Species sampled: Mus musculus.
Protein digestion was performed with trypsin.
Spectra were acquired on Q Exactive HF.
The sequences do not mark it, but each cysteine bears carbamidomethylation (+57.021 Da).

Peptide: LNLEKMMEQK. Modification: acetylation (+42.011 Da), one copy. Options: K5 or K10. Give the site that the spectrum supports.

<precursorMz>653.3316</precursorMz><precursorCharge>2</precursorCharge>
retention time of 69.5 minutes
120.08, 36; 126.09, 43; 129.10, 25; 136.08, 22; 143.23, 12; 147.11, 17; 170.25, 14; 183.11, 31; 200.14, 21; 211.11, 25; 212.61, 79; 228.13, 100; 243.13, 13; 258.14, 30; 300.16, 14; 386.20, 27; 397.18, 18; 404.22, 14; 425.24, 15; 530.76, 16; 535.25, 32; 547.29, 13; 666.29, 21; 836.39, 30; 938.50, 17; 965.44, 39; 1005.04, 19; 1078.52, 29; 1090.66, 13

site: K5 | peptide: LNLEK(ac)MMEQK. Supporting ion data: b6²⁺ at 386.20, y4 at 535.25 and y5 at 666.29. Fit: K5, not K10.

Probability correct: 99%
Annotation:
y1 +K	147.11
y3 +EQ	404.22
y4 +M	535.25
y5 +M	666.29
y6 +K(ac)	836.39
y7 +E	965.44
y8 +L	1078.52
b2 +LN	228.13
b6²⁺	386.20
y1-H2O	129.10
y2-NH3	258.14
y8-H2O²⁺	530.76
b2-NH3	211.11
a2	200.14
internal-LE	243.13
internal-EK(ac)	300.16
imm. K(ac)-NH3	126.09